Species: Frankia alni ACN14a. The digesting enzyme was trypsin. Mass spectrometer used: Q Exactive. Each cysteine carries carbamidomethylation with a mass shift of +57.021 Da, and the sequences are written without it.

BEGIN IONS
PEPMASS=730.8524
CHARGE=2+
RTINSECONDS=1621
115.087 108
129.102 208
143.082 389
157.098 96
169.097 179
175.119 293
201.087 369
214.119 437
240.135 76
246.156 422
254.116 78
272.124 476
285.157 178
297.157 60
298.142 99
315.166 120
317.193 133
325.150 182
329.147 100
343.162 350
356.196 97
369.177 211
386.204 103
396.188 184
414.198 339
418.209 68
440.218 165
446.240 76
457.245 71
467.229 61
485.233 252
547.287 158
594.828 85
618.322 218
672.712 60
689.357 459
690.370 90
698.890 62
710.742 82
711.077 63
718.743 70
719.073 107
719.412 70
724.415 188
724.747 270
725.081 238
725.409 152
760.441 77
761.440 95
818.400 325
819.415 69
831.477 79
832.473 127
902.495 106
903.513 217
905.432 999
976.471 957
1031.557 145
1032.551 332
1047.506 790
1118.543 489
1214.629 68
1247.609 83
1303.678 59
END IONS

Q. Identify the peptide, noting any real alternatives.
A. AAAEAAASEAATEAAR [99%]

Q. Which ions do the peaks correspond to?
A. 175.119 = y1, 246.156 = y2, 317.193 = y3, 446.240 = y4, 547.287 = y5, 618.322 = y6, 689.357 = y7, 818.400 = y8, 905.432 = y9, 976.471 = y10, 1047.506 = y11, 1118.543 = y12, 143.082 = b2, 214.119 = b3, 343.162 = b4, 414.198 = b5, 485.233 = b6, 325.150 = b4-H2O, 396.188 = b5-H2O, 467.229 = b6-H2O, 115.087 = a2, 315.166 = a4, 386.204 = a5, 201.087 = int. AE, 254.116 = int. AAE-H2O, 272.124 = int. AAE

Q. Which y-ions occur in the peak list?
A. y1, y2, y3, y4, y5, y6, y7, y8, y9, y10, y11 and y12.